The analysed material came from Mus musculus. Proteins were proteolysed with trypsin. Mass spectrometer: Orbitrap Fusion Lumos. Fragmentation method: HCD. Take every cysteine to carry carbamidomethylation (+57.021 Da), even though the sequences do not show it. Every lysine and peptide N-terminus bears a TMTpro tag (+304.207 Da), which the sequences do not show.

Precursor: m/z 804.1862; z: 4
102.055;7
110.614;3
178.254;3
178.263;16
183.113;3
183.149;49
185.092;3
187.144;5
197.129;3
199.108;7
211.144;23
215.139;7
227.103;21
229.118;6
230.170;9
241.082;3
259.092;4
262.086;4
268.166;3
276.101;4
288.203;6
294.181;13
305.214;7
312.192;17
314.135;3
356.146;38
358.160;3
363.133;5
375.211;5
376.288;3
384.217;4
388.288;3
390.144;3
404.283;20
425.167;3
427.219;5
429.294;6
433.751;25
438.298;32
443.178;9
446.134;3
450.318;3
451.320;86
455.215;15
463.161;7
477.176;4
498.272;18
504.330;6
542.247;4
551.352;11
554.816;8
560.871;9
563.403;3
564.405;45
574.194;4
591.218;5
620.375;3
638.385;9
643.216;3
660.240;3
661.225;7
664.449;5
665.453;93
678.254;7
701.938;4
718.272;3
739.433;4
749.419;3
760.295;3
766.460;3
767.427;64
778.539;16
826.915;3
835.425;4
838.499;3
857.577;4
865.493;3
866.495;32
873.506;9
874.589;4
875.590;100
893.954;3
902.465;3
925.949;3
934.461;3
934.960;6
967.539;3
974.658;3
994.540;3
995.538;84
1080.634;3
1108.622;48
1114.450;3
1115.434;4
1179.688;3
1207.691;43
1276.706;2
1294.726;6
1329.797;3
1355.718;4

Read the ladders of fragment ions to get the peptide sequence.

The precursor appears at m/z 804.1862 with charge 4+; its neutral mass is 3212.716 Da.

y series, read from the C-terminus, beginning at water plus a proton (19.018):
y1 451.320: +432.302 = K(+304.21)
y2 564.405: +113.085 = L/I
y3 665.453: +101.048 = T
y4 778.539: +113.086 = L/I
y5 875.590: +97.051 = P
y6 974.658: +99.068 = V
y ion 1329.797: +355.139 = residues left unassigned
Delta (MH+ - last y): 1883.93 = residues left unassigned

b series, N-terminal residue first, counted from a proton (1.007):
b1 404.283: +403.276 = V with the terminal +304.21
b2 551.352: +147.069 = F
b3 638.385: +87.033 = S
b4 767.427: +129.042 = E
b5 866.495: +99.068 = V
b6 995.538: +129.043 = E
b7 1108.622: +113.084 = L/I
b8 1207.691: +99.069 = V
b9 1294.726: +87.035 = S

The complement of y 1329.797 lies 590.21 from b 1294.726: residues left unassigned

So far the sequence reads VFSEVELVS[590.21 Da][355.139 Da]VPLTLK, with masses in place of the unread parts. Read L as L or I.

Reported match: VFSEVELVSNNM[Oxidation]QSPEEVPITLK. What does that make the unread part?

590.21 Da is NNM[Oxidation]QS, whose residues add up to 590.212.
355.139 Da is PEE, whose residues add up to 355.138.
Calculated mass 3212.714 Da; observed 3212.716 Da.

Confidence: 0.99
Assigned peaks: {"102.055": "imm E", "183.149": "internal PI-CO", "185.092": "internal SP", "187.144": "internal IT-CO", "197.129": "internal VP", "199.108": "internal PE-CO", "211.144": "internal PI", "215.139": "internal IT", "227.103": "internal PE", "229.118": "internal EV", "241.082": "internal EE-H2O", "259.092": "internal EE", "262.086": "internal NM[Oxidation]", "276.101": "internal M[Oxidation]Q", "294.181": "internal PIT-H2O", "305.214": "whole tag", "312.192": "internal PIT", "314.135": "internal SPE", "356.146": "internal PEE", "358.160": "internal EVE", "363.133": "internal M[Oxidation]QS", "376.288": "a1", "390.144": "internal NM[Oxidation]Q", "404.283": "b1", "429.294": "y5-H2O++", "438.298": "y5++", "443.178": "internal SPEE", "451.320": "y1", "455.215": "internal PEEV", "463.161": "internal SNNM[Oxidation]", "477.176": "internal NM[Oxidation]QS", "551.352": "b2", "564.405": "y2", "620.375": "b3-H2O", "638.385": "b3", "665.453": "y3", "739.433": "a4", "749.419": "b4-H2O", "767.427": "b4", "778.539": "y4", "838.499": "a5", "857.577": "y5-H2O", "866.495": "b5", "875.590": "y5", "967.539": "a6", "974.658": "y6", "995.538": "b6", "1080.634": "a7", "1108.622": "b7", "1179.688": "a8", "1207.691": "b8", "1276.706": "b9-H2O", "1294.726": "b9", "1329.797": "y9"}